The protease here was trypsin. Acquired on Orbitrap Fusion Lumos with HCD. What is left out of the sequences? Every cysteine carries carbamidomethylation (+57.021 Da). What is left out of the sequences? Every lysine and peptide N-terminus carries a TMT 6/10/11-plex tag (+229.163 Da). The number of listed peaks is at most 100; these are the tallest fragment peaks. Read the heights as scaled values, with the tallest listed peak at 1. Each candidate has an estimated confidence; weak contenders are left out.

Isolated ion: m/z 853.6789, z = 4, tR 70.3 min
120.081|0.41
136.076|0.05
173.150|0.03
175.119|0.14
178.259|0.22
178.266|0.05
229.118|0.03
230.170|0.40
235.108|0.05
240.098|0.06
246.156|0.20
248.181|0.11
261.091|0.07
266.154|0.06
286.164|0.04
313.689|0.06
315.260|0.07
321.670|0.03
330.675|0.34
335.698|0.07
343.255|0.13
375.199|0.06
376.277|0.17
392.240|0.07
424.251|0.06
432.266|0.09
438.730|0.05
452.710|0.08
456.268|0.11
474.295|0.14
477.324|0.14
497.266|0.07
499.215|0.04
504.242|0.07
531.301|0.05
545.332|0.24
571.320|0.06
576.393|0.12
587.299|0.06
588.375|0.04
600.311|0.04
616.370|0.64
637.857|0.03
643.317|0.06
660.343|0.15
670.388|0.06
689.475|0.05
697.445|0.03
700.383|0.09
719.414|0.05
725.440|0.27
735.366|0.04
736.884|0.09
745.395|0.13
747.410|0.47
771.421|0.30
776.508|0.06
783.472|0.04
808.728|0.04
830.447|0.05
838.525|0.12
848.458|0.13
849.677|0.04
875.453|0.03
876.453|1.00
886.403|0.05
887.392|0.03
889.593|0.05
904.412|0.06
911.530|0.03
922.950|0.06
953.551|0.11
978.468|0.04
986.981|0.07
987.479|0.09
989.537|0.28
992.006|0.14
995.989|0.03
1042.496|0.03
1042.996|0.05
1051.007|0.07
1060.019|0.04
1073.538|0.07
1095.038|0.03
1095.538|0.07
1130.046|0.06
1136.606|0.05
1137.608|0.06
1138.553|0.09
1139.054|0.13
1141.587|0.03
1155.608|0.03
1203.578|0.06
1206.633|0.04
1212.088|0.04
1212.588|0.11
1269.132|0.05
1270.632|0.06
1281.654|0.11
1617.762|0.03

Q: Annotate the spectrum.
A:
y1+ +R: 175.119
y2+ +A: 246.156
y3+ +E: 375.199
y4+ +R: 531.301
y4++: 266.154
y5+ +E: 660.343
y5++: 330.675
y7+ +ED: 904.412
y7++: 452.710
y10++ +IKD: 745.395
y10+++: 497.266
y16++: 1095.038
y17++ +S: 1138.553
y18++ +F: 1212.088
b1+ +L: 343.255
b2+ +M: 474.295
b3+ +A: 545.332
b4+ +A: 616.370
b5+ +M: 747.410
b6+ +E: 876.453
b7+ +I: 989.537
b8+ +F: 1136.606
y5-NH3+: 643.317
y5-H2O++: 321.670
y7-H2O+: 886.403
y7-NH3+: 887.392
y10-NH3++: 736.884
y13-NH3++: 922.950
y14-NH3++: 986.981
y15-NH3++: 1051.007
y17-NH3++: 1130.046
y18-NH3++: 1203.578
a1+: 315.260
a4+: 588.375
a5+: 719.414
a6+: 848.458
internal DI: 229.118
internal FS: 235.108
internal ME: 261.091
immonium F: 120.081
whole tag: 230.170
y14-NH3++ isotope: 987.479
y16++ isotope: 1095.538
b8+ isotope: 1137.608
y17++ isotope: 1139.054
y18++ isotope: 1212.588

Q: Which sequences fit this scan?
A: LMAAMEIFSAQQQEDIKDEDEREAR
How sure: firm
Another precursor seems to contribute: GHFVLAGMNIYPSEFENIKEEYNVR, charge 4, m/z 854.45; its peaks: b2+ 424.251, b3+ 571.320, b4+ 670.388, b5+ 783.472, b7+ 911.530